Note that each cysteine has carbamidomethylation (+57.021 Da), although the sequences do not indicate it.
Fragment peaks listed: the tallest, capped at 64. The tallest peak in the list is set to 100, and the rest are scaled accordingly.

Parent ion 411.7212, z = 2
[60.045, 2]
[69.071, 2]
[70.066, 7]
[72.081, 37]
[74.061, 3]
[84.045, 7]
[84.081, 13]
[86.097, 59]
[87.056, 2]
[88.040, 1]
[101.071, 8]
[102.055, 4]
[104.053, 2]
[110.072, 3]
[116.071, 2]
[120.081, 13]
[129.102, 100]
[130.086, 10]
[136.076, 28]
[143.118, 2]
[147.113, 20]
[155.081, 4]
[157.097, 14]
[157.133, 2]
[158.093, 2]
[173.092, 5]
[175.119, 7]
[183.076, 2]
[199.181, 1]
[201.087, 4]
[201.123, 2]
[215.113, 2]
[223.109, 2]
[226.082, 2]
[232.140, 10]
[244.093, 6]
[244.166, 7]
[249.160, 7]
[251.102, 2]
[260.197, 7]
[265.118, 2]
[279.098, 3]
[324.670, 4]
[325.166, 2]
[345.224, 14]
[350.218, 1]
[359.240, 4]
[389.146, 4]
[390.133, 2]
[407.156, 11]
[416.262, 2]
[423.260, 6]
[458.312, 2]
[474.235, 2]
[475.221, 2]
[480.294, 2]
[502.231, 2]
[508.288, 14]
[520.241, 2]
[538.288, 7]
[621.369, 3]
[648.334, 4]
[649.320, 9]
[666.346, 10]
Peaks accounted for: {"y1 +K": 147.11, "y2 +I": 260.20, "y3 +Y": 423.26, "y4 +D": 538.29, "y5 +Q": 666.35, "b2 +GV": 157.10, "y1-NH3": 130.09, "y5-H2O": 648.33, "y5-NH3": 649.32, "y5-H2O++": 324.67, "y5-NH3++": 325.17, "a2": 129.10, "internal QD": 244.09, "internal DY-CO": 251.10, "internal DY": 279.10, "internal QDY": 407.16, "internal QDYI": 520.24, "imm. V": 72.08, "imm. Q-NH3": 84.05, "imm. K-NH3": 84.08, "imm. L/I": 86.10, "imm. D": 88.04, "imm. Q": 101.07, "imm. Y": 136.08}
Peptide: GVQDYIK
Match confidence: 99%
Next best: none in contention
Calculated monoisotopic mass: 821.4283 Da; Matched intensity: 71%; Bond coverage: 5 of 6; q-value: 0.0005; Organism: Segatella baroniae; Observed mass: 821.428 Da

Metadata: The sample material stems from Segatella baroniae B14. Prevotella bryantii B14 was grown anaerobically with or without monensin (ethanol vehicle control) and sampled over 72 h for label-free proteomics. The design compares monensin-treated and control cultures across time points, with triplicate cultures. Recorded for this sample: strain: B14; material: cells; medium: M2-B. Proteolytic enzyme: trypsin. Data were collected with HCD fragmentation on Q Exactive HF.